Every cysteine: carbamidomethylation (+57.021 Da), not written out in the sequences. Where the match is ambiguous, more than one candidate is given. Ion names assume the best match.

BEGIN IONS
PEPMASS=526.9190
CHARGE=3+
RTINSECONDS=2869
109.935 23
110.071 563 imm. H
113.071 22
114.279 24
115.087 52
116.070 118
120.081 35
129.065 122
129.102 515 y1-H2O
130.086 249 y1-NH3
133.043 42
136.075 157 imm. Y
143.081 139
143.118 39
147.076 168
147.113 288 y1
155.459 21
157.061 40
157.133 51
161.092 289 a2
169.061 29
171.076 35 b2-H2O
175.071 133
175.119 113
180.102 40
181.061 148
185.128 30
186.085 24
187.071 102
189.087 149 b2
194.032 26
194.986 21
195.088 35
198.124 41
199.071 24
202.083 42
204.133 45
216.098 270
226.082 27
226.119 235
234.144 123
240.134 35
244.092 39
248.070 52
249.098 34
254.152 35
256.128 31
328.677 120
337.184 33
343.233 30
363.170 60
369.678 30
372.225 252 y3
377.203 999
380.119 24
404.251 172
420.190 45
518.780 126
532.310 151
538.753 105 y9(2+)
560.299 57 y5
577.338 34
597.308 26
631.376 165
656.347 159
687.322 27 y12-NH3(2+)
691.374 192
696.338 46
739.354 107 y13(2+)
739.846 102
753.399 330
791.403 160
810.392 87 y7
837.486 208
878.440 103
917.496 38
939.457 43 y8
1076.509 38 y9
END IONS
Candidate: TSNSLHESYTSPQK [99%]
Calculated mass: 1577.7322 Da
Precursor mass error: +1.9 ppm
Intensity explained: 33%
Bonds covered: 8 of 13
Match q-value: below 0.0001
Observed mass: 1577.735 Da
Order not fixed by the main ion series: N3-L5, S8-Y9, T10-S11, P12-Q13
Likely co-fragmented peptide: SSSCVQGLSK, 2+, precursor 526.76. Ions: 175.07: b2, 234.14: y2, 404.25: y4, 532.31: y5, 631.38: y6, 791.40: y7, 878.44: y8

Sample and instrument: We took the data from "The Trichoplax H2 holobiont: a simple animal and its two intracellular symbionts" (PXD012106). The sample is from Trichoplax sp. H2. Sample details: material: whole animals. Cleavage enzyme: trypsin. Acquisition: HCD on Q Exactive.